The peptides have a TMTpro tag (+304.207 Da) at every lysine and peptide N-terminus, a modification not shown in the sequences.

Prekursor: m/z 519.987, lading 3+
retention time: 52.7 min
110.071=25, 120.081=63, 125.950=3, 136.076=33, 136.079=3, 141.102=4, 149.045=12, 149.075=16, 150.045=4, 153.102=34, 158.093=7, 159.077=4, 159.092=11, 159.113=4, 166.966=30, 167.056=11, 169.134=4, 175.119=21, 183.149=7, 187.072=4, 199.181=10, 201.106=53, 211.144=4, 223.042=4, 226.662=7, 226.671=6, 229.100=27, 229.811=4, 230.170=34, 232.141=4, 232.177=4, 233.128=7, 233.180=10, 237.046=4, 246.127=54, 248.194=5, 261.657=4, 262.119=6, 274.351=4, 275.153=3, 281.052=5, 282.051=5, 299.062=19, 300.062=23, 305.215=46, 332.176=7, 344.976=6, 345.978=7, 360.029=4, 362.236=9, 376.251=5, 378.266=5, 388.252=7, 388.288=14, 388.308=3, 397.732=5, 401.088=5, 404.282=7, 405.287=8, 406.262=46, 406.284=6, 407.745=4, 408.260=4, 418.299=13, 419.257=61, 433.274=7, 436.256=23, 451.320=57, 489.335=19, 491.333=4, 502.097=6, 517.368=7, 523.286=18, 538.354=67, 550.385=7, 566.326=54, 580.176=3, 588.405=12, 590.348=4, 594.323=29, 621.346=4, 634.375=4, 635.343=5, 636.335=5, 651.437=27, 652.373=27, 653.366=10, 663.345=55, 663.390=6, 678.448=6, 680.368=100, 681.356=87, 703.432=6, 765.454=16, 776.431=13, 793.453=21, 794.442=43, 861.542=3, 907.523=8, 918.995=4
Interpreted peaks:
305.215	cleaved tag
408.260	a1
436.256	b1
451.320	y1
523.286	b2
538.354	y2
566.326	a3
594.323	b3
651.437	y3
653.366	a4
663.345	b4-H2O
681.356	b4
776.431	b5-H2O
794.442	b5
907.523	b6
Candidate peptides:
#1 MSASILLSK	secure
Calculated monoisotopic mass: 1556.9457 Da; Share of listed intensity explained: 33%; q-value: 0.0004; Protein's organism: Homo sapiens; Stretches of unproven order: none

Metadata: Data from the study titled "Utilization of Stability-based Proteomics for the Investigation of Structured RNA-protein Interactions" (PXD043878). The sample originates from Homo sapiens. Sample conditions: strain: LNCaP; material: nuclear lysate. Peptides were produced with trypsin as the protease. For these measurements the instrument was Orbitrap Exploris 480 and fragmentation was done by HCD.